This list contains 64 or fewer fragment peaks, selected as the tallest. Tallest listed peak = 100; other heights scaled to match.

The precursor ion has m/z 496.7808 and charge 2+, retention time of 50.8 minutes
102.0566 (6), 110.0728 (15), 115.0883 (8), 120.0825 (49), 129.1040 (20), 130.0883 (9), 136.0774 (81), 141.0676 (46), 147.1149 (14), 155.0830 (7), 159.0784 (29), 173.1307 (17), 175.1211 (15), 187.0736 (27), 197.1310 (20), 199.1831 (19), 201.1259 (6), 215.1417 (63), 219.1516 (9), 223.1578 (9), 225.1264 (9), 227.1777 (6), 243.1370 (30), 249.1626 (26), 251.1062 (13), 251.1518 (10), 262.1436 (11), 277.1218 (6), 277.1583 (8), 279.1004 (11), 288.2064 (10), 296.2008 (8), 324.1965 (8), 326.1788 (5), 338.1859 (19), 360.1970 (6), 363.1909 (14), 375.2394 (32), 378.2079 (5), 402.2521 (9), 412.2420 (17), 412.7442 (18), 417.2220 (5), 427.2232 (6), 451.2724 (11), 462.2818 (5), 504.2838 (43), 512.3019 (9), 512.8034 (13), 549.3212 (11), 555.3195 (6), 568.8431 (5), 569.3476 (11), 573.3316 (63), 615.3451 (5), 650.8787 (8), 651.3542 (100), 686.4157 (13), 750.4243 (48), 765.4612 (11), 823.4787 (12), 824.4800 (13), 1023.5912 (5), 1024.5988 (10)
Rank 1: ELVFESLR, near certain
Mods: none; Formula: C45H73N11O14; Theoretical neutral mass: 991.5338 Da; Explained intensity: 36%; Cleavages seen: 6 of 7; Observed mass: 991.547 Da
Fragment assignments: 651.3542 -> y5; 215.1417 -> a2; 120.0825 -> immonium F; 750.4243 -> y6; 504.2838 -> y4; 375.2394 -> y3; 243.1370 -> b2; 175.1211 -> y1; 288.2064 -> y2; 225.1264 -> b2-H2O; 324.1965 -> b3-H2O; 102.0566 -> a1; 326.1788 -> y5 2+
Probable co-eluting peptide: ADYITVHIPLTDK, 3+, precursor 495.94. Ions: 147.1149 -> y1; 187.0736 -> b2; 262.1436 -> y2; 363.1909 -> y3; 573.3316 -> y5; 686.4157 -> y6; 823.4787 -> y7; 1023.5912 -> y9

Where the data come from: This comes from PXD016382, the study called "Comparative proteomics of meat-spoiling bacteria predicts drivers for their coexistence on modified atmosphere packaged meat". Experimental condition: material: bacterial cells; medium: meat simulation medium; time: exponential growth phase. Digested with trypsin. The instrument in this experiment was Q Exactive HF-X; ions were fragmented by HCD.